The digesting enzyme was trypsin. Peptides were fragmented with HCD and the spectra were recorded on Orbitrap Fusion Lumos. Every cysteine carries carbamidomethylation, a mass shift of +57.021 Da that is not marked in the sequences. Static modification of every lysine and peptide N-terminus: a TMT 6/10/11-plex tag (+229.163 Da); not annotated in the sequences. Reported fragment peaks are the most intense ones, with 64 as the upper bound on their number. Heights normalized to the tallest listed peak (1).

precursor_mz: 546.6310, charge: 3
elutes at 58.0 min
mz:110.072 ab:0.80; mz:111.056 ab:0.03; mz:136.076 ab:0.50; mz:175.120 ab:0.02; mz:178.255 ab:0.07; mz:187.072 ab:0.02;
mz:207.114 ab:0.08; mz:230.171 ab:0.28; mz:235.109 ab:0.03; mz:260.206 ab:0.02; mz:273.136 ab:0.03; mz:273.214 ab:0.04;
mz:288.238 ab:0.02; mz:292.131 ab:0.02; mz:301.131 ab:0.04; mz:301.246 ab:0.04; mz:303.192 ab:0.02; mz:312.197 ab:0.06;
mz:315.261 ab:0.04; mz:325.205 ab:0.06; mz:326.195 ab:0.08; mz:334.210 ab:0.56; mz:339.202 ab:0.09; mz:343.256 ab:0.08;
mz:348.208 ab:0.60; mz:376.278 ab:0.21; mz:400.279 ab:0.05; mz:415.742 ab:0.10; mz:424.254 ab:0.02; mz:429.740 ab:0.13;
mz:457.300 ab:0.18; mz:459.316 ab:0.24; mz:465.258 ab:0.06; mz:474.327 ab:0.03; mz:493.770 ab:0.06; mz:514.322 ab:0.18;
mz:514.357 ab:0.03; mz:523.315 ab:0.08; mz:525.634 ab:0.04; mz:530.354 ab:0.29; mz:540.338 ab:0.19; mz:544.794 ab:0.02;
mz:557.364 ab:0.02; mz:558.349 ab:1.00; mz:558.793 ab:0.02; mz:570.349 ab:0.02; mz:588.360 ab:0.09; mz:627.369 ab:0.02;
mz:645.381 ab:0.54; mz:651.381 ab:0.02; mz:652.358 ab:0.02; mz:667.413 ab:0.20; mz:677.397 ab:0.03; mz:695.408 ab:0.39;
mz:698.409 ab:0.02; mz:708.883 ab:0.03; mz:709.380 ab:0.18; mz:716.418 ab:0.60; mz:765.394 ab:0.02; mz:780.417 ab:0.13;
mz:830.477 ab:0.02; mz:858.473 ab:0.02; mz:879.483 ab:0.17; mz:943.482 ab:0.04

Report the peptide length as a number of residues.
11 residues.

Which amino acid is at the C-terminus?
Lysine (K).

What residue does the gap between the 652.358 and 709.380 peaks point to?
Gap of 57.022 observed, consistent with residue mass 57.021 for glycine (G).

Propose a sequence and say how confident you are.
IGGTHYAGEM[+15.9949]K (prob. 0.99)

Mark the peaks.
110.072 immonium H; 136.076 immonium Y; 187.072 int. GE; 207.114 int. YA-CO; 230.171 intact tag; 235.109 int. YA; 273.136 int. HY-CO; 292.131 int. YAG; 301.131 int. HY; 315.261 a1; 339.202 b5-H2O++; 343.256 b1; 348.208 b5++; 376.278 y1; 400.279 b2; 429.740 b6++; 457.300 b3; 459.316 y2-CH4SO; 465.258 b7++; 493.770 b8++; 523.315 y2; 530.354 a4; 540.338 b4-H2O; 558.349 b4; 588.360 y3-CH4SO; 645.381 y4-CH4SO; 652.358 y3; 667.413 a5; 677.397 b5-H2O; 695.408 b5; 709.380 y4; 716.418 y5-CH4SO; 780.417 y5; 830.477 a6; 858.473 b6; 879.483 y6-CH4SO; 943.482 y6

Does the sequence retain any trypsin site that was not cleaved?
None were missed.

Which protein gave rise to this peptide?
Phosphoenolpyruvate carboxykinase (ATP) (pckA, B8FZX0), residues 173 to 183.

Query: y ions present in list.
y1, y2, y3, y4, y5 and y6.

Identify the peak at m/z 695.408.
The ion b5 gives the peak at m/z 695.408; it corresponds to the first 5 residues (IGGTH), charge 1+.